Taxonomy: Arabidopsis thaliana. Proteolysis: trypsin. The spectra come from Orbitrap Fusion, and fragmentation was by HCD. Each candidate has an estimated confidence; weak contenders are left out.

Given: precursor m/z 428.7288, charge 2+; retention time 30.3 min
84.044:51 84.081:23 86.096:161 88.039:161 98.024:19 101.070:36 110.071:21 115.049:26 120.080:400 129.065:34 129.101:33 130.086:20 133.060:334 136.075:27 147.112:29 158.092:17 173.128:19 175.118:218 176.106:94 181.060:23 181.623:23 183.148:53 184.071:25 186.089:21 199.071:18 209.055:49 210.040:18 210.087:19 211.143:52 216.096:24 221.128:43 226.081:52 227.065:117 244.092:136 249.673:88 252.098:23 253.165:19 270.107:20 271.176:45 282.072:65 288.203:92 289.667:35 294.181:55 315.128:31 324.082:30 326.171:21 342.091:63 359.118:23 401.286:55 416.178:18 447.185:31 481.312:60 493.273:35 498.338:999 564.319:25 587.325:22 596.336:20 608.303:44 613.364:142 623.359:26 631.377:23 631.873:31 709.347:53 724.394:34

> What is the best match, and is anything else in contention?
1) DQDPIIR (0.99)

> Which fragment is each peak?
84.044  immonium Q-NH3
86.096  immonium L/I
88.039  a1
101.070  immonium Q
158.092  y1-NH3
175.118  y1
183.148  internal PI-CO
211.143  internal PI
216.096  a2
226.081  b2-H2O
227.065  b2-NH3
244.092  b2
249.673  y4++
271.176  y2-NH3
288.203  y2
326.171  internal DPI
342.091  b3-NH3
359.118  b3
401.286  y3
481.312  y4-NH3
498.338  y4
596.336  y5-NH3
613.364  y5
724.394  y6-NH3

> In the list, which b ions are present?
b2 and b3.